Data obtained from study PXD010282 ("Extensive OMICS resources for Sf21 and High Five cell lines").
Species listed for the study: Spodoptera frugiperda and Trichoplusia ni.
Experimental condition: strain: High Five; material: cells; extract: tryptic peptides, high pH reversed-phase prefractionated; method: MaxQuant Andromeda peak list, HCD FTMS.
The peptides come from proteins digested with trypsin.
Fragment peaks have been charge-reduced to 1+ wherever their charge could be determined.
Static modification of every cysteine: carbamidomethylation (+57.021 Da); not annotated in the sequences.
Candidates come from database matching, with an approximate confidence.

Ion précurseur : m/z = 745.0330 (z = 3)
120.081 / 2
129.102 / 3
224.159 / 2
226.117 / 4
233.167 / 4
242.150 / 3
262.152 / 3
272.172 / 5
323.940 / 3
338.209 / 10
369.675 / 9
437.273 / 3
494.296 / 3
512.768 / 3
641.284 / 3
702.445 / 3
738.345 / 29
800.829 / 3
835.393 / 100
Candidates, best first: {"(-17.03)-QLIVGVNKMDSTEPPYSESR": 0.90}
Elemental formula: C96H153N25O34S
Calculated mass: 2232.0732 Da
Error: +1.8 ppm
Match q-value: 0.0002
Marked peaks:
835.393  y7+
738.345  y6+
338.209  b3+
369.675  y6++
494.296  b5+
262.152  y2+
437.273  b4+
641.284  y5+